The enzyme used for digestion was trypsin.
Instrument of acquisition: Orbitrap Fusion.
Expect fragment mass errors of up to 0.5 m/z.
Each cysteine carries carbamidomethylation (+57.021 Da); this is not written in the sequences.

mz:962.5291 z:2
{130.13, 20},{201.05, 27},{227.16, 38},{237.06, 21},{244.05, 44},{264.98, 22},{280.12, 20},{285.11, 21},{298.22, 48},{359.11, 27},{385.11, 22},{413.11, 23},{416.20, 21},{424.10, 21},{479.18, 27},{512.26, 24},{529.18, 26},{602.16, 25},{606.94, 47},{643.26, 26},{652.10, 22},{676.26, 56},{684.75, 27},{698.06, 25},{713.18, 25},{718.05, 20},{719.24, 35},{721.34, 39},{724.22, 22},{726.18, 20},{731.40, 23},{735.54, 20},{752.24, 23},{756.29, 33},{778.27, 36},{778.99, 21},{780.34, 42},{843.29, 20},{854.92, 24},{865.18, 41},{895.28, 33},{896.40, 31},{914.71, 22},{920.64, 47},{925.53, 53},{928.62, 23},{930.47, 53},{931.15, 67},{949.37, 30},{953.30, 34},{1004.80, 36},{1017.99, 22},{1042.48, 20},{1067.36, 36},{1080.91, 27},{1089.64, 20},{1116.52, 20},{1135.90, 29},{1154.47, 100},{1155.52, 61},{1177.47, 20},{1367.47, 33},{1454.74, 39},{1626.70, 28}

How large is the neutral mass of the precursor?
1923.044 Da, which is the difference m/z − 1.00728 multiplied by 2.

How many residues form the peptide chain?
Length: 18 residues.

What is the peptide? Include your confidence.
ILAATSNVSHSLLEEALR
Certainty: secure
Not ruled out: nothing close

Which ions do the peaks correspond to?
[(359.11, "y3"), (843.29, "y7"), (930.47, "y8"), (1067.36, "y9"), (1154.47, "y10"), (1367.47, "y12"), (684.75, "y12++"), (1454.74, "y13"), (778.27, "y14++"), (1626.70, "y15"), (227.16, "b2"), (298.22, "b3"), (280.12, "b3-H2O"), (752.24, "b8-H2O"), (1177.47, "b12-NH3"), (529.18, "a6"), (643.26, "a7"), (953.30, "parent-H2O++"), (1155.52, "y10 isotope")]